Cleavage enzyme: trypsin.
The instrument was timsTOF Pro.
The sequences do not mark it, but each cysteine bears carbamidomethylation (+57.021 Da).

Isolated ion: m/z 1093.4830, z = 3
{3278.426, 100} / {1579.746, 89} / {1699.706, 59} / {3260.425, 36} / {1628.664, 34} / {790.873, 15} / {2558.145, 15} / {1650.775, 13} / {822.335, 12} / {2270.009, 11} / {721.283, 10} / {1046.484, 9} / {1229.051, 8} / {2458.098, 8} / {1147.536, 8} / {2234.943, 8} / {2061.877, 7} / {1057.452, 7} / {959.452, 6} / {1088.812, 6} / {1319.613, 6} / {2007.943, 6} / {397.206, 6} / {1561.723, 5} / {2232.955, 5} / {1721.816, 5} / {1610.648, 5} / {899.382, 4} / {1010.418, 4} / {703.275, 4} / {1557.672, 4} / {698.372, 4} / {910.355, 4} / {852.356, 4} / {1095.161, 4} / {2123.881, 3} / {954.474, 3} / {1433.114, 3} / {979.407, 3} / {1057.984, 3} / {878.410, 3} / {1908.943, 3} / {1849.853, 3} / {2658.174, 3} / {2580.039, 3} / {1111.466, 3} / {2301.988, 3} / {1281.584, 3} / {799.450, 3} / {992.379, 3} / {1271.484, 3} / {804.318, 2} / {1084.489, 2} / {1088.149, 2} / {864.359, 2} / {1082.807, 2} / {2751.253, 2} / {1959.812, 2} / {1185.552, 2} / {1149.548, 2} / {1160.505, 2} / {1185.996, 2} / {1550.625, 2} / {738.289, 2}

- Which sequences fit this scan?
  1. SDASTCVTSTTCTGQAAPYTATSCTSTLSYK 99%

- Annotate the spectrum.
  y3+ (397.21); y6+ (698.37); y8+ (959.45); y9+ (1046.48); y10+ (1147.54); y12+ (1319.61); y14+ (1579.75); y15+ (1650.78); y16+ (1721.82); y17+ (1849.85); y19+ (2007.94); y20++ (1084.49); y22++ (1185.55); y23++ (1229.05); y24+ (2558.15); b7+ (721.28); b8+ (822.34); b10+ (1010.42); b11+ (1111.47); b12+ (1271.48); b16+ (1628.66); b17+ (1699.71); b19+ (1959.81); b22+ (2232.96); y14-H2O+ (1561.72); b7-H2O+ (703.28); b8-H2O+ (804.32); b16-H2O+ (1610.65); b23-H2O+ (2301.99); parent+ (3278.43)